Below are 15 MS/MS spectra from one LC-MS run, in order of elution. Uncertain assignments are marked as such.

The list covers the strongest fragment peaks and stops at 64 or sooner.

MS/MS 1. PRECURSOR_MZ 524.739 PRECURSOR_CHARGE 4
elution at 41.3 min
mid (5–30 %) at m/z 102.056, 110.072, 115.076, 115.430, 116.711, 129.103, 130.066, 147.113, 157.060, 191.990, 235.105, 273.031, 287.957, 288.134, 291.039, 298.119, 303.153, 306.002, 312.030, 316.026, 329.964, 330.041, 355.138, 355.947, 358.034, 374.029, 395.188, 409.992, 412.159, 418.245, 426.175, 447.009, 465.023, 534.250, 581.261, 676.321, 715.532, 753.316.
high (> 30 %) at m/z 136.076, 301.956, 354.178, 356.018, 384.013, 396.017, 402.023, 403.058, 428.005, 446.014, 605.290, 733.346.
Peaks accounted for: no ion series assigned
Call: none found

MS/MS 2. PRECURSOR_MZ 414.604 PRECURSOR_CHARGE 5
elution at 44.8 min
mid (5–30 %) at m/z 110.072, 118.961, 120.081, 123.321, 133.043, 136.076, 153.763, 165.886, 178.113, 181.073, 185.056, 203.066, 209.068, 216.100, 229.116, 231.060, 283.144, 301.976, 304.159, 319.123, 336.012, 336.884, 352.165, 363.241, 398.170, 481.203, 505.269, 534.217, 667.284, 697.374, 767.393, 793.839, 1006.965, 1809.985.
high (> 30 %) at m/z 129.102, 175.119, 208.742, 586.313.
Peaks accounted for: no ion series assigned
Call: unidentified

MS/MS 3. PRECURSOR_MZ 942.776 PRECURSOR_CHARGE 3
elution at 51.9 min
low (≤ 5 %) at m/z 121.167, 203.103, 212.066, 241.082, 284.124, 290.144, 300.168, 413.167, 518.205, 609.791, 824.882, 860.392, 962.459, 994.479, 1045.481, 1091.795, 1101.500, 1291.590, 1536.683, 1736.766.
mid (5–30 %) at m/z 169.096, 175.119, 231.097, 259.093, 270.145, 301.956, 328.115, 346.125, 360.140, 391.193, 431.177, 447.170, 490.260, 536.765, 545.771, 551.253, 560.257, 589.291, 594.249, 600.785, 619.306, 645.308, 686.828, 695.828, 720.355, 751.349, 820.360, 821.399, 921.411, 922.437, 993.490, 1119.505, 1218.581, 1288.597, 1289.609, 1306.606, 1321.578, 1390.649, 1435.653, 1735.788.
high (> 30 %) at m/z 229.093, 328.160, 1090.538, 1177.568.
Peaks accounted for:
y1+ 175.12
y2+ 290.14
y3+ 391.19
y4+ 490.26
y5+ 619.31
y6+ 720.36
y7+ 821.40
y8+ 922.44
y9+ 993.49
y10+ 1090.54
y10++ 545.77
y11+ 1177.57
y11++ 589.29
y12+ 1306.61
y13+ 1435.65
y14+ 1536.68
b2+ 229.09
b3+ 328.16
b7+ 820.36
b8+ 921.41
b10+ 1119.51
b10++ 560.26
b11+ 1218.58
b11++ 609.79
b12+ 1289.61
b12++ 645.31
b13+ 1390.65
b13++ 695.83
b15++ 824.88
b16+ 1735.79
y10-H2O++ 536.77
y12-H2O+ 1288.60
y19-H2O++ 994.48
b2-NH3+ 212.07
b10-H2O+ 1101.50
b10-H2O++ 551.25
b11-H2O++ 600.79
b13-H2O++ 686.83
b14-H2O++ 751.35
a3+ 300.17
PA internal 169.10
TT internal 203.10
ET internal 231.10
EE-H2O internal 241.08
EE internal 259.09
PAT internal 270.15
EES-H2O internal 328.12
EES internal 346.13
TEE internal 360.14
ATEE internal 431.18
TEES internal 447.17
PEHET internal 594.25
Call: NNVPEHETPTVATEESPATTTEVTDR with an M+1 precursor
Confidence: very likely
Not ruled out: -

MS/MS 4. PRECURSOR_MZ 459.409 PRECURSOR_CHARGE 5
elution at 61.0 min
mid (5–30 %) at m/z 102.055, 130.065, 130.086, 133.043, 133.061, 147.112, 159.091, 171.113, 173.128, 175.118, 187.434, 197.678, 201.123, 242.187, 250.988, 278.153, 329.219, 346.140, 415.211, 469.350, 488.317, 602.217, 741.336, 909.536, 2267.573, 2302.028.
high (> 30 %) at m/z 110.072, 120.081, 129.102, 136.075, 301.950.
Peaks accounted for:
y1+ 147.11
y2+ 278.15
y3+ 415.21
y5+ 741.34
b2+ 242.19
b3+ 329.22
y1-H2O+ 129.10
y1-NH3+ 130.09
LS-CO internal 173.13
LS internal 201.12
H immonium 110.07
F immonium 120.08
C(cam) immonium 133.04
Y immonium 136.08
Call: KLSLPDHHDSFDC[Carbamidomethyl]YYHMK
Confidence: very likely
Not ruled out: -

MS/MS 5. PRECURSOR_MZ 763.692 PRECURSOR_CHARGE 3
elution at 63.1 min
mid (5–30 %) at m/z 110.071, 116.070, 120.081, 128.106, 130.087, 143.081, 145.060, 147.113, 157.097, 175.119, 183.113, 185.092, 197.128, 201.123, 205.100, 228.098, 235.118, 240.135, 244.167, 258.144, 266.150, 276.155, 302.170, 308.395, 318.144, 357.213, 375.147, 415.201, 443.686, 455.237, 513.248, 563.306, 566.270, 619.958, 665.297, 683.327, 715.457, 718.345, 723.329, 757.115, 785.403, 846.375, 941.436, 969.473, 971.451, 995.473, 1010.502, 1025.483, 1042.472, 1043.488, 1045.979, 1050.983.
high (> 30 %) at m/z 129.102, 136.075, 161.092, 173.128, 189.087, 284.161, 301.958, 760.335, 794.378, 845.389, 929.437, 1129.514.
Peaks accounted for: no ion series assigned
Call: none found

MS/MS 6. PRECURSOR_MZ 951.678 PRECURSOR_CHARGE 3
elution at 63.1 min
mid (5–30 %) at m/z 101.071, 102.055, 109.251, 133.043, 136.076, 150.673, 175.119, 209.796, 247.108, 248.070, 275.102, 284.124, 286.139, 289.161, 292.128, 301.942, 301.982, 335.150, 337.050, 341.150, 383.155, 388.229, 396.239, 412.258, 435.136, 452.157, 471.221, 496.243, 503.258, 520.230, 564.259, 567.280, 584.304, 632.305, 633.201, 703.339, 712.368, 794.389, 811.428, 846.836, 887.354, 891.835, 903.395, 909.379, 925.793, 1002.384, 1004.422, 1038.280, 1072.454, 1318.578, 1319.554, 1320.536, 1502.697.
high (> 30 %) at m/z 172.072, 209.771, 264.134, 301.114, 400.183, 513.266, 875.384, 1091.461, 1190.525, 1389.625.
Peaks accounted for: no ion series assigned
Call: none found
A peptide near this m/z would explain some peaks: NGEVIAQVSEGDAEDVNR [z=2] - b2+ 172.07, y1+ 175.12, y2+ 289.16, b3+ 301.11, y3+ 388.23, b4+ 400.18, y4+ 503.26, b5+ 513.27, b6+ 584.30, y6+ 703.34, b8+ 811.43, y8+ 875.38, y9+ 1004.42, y10+ 1091.46, y11+ 1190.53, y13+ 1389.63

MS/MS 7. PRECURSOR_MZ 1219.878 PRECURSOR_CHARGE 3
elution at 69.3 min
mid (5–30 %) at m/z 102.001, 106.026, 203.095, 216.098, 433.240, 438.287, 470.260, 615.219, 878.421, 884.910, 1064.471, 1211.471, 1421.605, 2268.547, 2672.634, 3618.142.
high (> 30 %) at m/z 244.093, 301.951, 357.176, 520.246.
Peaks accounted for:
y4+ 433.24
y26++ 1421.61
b2+ 244.09
b3+ 357.18
b4+ 470.26
a2+ 216.10
Call: NEILM[Oxidation]QADSQADSETDSDESKNEILMQADSQAK
Confidence: long shot
Not ruled out: NEILMQADSQADSETDSDESKNEILM[Oxidation]QADSQAK [long shot]

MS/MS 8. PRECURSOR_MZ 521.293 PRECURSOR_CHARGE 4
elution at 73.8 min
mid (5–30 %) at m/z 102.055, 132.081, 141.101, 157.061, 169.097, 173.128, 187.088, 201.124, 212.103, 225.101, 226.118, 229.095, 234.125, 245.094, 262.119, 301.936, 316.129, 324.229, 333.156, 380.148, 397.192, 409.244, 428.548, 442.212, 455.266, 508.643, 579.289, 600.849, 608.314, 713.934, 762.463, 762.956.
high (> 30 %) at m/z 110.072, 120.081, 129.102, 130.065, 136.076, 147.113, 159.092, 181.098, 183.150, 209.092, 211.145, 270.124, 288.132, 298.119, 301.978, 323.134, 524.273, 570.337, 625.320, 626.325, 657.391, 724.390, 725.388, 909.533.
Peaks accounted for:
y5+ 570.34
y8+ 909.53
y8++ 455.27
y10++ 600.85
y11++ 657.39
y12++ 713.93
y13++ 762.46
y13+++ 508.64
b2-H2O+ 209.09
b3-H2O+ 323.13
a1+ 102.06
PLL internal 324.23
NFA internal 333.16
F immonium 120.08
Y immonium 136.08
Call: EPNFAPLLYKPNKPLGQR
Confidence: very likely
Not ruled out: -

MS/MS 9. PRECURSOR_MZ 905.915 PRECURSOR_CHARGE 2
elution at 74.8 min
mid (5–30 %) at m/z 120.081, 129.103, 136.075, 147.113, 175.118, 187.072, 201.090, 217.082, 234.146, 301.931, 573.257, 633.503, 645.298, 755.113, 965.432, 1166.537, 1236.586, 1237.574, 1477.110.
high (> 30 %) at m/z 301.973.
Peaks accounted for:
y1+ 147.11
y2+ 234.15
y10+ 1166.54
y11+ 1237.57
b2+ 187.07
b6+ 645.30
y1-H2O+ 129.10
Call: GEMQKAEMTQESNLSK
Confidence: very likely
Not ruled out: -

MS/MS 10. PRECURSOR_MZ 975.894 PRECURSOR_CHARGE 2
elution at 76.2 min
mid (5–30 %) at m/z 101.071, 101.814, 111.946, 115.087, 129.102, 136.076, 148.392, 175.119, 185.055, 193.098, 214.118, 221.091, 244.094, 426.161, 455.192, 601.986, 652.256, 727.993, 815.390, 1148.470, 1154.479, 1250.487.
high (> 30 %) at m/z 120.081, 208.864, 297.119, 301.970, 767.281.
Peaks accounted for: no ion series assigned
Call: none found

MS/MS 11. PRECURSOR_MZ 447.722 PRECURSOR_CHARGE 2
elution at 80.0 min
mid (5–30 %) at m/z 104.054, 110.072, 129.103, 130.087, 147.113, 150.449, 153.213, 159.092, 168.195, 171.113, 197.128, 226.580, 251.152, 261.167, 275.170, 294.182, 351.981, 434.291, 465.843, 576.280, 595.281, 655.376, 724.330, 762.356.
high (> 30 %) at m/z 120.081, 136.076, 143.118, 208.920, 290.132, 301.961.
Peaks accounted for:
y1+ 147.11
y2+ 294.18
y4+ 595.28
y5+ 724.33
b2+ 171.11
y1-H2O+ 129.10
y1-NH3+ 130.09
a2+ 143.12
F immonium 120.08
W immonium 159.09
Call: GLEWDFK
Confidence: likely
Not ruled out: -

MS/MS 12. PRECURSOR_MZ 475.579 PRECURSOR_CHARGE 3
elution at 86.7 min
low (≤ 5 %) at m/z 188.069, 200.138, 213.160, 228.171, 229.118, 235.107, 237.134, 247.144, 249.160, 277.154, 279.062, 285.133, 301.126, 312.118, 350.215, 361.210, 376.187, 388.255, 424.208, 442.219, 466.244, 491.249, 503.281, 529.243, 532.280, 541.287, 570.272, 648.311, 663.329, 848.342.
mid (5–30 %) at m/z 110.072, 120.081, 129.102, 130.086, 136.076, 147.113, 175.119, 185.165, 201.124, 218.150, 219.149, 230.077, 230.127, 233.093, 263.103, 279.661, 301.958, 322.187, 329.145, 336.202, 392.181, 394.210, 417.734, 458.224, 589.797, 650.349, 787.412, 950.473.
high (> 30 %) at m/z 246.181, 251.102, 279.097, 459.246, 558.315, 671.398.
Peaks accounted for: no ion series assigned
Call: not identified

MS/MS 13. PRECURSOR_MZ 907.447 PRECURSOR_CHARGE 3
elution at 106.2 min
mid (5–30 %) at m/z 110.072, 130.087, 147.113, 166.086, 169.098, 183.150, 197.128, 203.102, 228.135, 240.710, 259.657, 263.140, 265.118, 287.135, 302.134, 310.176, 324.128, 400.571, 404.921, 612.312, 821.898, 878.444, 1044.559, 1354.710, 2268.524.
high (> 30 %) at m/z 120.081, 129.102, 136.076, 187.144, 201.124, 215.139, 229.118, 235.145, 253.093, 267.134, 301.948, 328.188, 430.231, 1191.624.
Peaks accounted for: no ion series assigned
Call: unidentified

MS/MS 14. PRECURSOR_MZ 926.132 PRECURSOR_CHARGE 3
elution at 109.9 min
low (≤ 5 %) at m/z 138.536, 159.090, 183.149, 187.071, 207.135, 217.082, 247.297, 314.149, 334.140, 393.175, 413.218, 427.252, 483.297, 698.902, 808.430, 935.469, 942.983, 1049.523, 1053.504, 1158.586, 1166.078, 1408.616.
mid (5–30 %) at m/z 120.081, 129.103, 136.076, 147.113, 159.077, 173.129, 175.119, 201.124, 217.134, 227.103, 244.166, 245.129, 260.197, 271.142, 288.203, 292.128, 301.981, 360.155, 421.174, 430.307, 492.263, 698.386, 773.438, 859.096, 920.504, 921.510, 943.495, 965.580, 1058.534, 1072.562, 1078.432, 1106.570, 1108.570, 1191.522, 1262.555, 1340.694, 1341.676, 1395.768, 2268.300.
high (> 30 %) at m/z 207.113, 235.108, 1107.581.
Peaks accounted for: no ion series assigned
Call: unknown

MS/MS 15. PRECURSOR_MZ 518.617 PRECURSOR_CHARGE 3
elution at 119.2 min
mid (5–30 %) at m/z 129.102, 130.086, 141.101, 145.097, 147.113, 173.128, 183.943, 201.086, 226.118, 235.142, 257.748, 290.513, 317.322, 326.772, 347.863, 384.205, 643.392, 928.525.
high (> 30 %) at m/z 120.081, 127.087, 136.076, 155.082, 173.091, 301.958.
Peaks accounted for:
y1+ 147.11
y5+ 643.39
y8+ 928.53
b2+ 155.08
b3+ 226.12
y1-H2O+ 129.10
y1-NH3+ 130.09
a2+ 127.09
AT-CO internal 145.10
AT internal 173.09
AE internal 201.09
VHF internal 384.21
F immonium 120.08
Call: GPAEATVDAVHFVLK
Confidence: very likely
Not ruled out: -

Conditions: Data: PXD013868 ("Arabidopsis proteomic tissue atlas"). organism=Arabidopsis thaliana. Experimental condition: strain: Columbia-0; genotype: wild type. The sample was digested using trypsin. Peptides were fragmented with HCD and the spectra were recorded on Q Exactive HF.